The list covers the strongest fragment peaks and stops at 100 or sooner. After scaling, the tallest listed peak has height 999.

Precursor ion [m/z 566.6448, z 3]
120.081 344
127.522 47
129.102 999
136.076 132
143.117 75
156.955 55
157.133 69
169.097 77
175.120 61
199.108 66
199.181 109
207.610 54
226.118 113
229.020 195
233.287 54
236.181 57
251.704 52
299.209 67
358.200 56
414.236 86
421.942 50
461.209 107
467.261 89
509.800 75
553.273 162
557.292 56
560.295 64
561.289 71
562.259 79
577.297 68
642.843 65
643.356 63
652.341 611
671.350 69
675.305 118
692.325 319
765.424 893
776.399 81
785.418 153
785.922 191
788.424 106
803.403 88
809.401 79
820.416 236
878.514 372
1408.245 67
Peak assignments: y5 at 553.273; y6 +V at 652.341; y7 +I at 765.424; y8 +L at 878.514; y11^2 +YDK at 642.843; y14^2 +GID at 785.418; b3 +KGI at 299.209; b4 +D at 414.236; b5 +Y at 577.297; b6 +D at 692.325; b7 +K at 820.416; b8^2 +L at 467.261; b2-17 at 169.097; b4-17^2 at 199.108; b6-17 at 675.305; b7-17 at 803.403; b14-17^2 at 788.424; immonium F at 120.081; immonium Y at 136.076; y14^2 13C at 785.922
Peptide: KGIDYDKLIVRFGSS, 0.99
Share of listed intensity explained: 60%
Bond coverage: 9 of 14
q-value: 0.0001
Species: Homo sapiens
Neutral mass: 1696.913 Da
Order not fixed by the main ion series: G2-I3, R11-S15

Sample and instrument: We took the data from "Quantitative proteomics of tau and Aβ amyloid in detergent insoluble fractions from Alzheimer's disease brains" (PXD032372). The sample comes from Homo sapiens. Conditions of this sample: material: frontal cortex; clinical group: Alzheimer's disease. Proteins were digested with Lys-N. The spectra come from Orbitrap Eclipse, and fragmentation was by HCD.